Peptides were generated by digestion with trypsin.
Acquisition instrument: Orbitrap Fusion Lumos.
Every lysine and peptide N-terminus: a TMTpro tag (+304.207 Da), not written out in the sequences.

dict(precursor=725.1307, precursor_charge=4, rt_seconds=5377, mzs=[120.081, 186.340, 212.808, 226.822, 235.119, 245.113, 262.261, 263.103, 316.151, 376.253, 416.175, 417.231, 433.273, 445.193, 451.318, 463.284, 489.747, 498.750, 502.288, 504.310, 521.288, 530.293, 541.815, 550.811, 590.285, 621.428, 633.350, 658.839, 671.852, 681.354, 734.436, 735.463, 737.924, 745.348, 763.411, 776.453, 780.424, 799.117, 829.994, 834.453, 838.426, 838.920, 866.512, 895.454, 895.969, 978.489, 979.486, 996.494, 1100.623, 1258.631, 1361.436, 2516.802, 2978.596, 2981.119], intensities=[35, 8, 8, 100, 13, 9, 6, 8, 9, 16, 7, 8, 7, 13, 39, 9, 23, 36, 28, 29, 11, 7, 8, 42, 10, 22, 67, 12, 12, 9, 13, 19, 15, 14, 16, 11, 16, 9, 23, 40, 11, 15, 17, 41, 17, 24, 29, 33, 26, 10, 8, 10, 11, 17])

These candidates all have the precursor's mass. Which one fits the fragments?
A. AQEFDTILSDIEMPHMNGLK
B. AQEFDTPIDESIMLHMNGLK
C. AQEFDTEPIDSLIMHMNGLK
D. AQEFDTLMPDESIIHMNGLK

Answer: A
b and y ions matched in the spectrum: 14 for A, 11 for B, 11 for C and 11 for D.

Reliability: 0.99
Fragment assignments: 120.081 [immonium F]; 235.119 [int PH]; 263.103 [int FD]; 316.151 [int LSD]; 376.253 [b1]; 445.193 [int SDIE]; 451.318 [y1]; 502.288 [y6 2+]; 504.310 [b2]; 550.811 [y7 2+]; 621.428 [y3]; 633.350 [b3]; 671.852 [y9-H2O 2+]; 735.463 [y4]; 780.424 [b4]; 838.426 [y12 2+]; 866.512 [y5]; 895.454 [b5]; 978.489 [b6-H2O]; 979.486 [b6-NH3]; 996.494 [b6]; 1100.623 [y7]